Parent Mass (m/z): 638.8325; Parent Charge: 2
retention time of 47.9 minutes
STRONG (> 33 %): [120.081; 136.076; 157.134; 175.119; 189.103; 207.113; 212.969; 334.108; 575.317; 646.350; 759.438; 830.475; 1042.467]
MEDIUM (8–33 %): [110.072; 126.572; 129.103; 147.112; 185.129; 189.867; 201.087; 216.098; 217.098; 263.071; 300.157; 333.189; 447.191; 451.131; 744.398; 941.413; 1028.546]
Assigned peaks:
y6: 646.350
y7: 759.438
y8: 830.475
int(ADM[Oxidation]): 334.108
y1: 175.119
y5: 575.317
a2: 157.134
int(DM[Oxidation]): 263.071
y10-CH4SO: 1028.546
b2: 185.129
y3: 333.189
b4: 447.191
b3: 300.157
Peptide matches:
* LADM[Oxidation]ALALESAR [0.99]
Modifications: oxidation on M4 | Calculated monoisotopic mass: 1275.6493 Da | Intensity explained: 51% | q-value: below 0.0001 | Protein: Short-chain specific acyl-CoA dehydrogenase, mitochondrial (ACADS, Q3ZBF6) | Measured neutral mass: 1275.650 Da | Order not shown by the fragments: L1-A2, L8-E9, S10-A11

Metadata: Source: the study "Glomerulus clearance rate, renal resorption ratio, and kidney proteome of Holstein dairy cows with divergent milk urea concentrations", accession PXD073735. The sample originates from Bos taurus. The sample: strain: German Holstein; material: kidney cortex and medulla; medium: total mixed ration, 15% crude protein. The proteins underwent trypsin digestion. Instrument | Q Exactive HF.